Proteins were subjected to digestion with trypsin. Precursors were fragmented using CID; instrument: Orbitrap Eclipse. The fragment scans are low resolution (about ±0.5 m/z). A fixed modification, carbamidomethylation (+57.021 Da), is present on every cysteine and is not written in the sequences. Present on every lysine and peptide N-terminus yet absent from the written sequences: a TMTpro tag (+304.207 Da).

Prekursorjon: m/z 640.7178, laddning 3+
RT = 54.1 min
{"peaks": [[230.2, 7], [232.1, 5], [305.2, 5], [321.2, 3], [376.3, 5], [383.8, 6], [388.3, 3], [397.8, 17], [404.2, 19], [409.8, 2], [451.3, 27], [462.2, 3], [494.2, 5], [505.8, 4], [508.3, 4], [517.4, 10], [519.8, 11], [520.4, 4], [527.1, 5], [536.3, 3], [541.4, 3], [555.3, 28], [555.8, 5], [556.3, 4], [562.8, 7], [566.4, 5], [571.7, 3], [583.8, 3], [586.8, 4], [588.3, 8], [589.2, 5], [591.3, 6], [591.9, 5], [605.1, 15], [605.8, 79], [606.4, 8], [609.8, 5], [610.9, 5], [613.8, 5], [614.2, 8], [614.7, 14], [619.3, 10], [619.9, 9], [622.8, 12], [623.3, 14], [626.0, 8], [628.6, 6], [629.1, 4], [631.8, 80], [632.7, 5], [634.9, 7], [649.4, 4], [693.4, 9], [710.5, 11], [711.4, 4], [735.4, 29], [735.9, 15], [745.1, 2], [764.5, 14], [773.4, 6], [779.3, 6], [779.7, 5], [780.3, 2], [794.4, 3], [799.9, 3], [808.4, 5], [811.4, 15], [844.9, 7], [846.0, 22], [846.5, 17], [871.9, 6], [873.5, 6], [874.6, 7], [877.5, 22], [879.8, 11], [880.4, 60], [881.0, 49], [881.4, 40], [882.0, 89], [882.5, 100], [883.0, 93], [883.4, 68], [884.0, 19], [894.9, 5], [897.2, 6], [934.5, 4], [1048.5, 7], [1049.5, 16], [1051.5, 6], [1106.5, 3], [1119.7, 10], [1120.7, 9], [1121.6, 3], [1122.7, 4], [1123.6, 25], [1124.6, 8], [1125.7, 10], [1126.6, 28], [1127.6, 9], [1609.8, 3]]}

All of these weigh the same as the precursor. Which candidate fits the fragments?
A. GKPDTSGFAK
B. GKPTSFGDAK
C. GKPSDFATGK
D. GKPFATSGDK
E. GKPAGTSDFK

D, that is, GKPFATSGDK. Series b and y, matched ions: 7 for A, 7 for B, 9 for C, 15 for D and 7 for E.

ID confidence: secure
Annotation: 451.3 [y1], 519.8 [b4 2+], 566.4 [y2], 605.8 [b6 2+], 623.3 [y3], 649.4 [b7 2+], 693.4 [y4-NH3], 710.5 [y4], 711.4 [y4 13C], 735.4 [b9 2+], 811.4 [y5], 873.5 [b3-H2O], 874.6 [b3-NH3], 882.5 [y6], 1126.6 [y8], 1127.6 [y8 13C]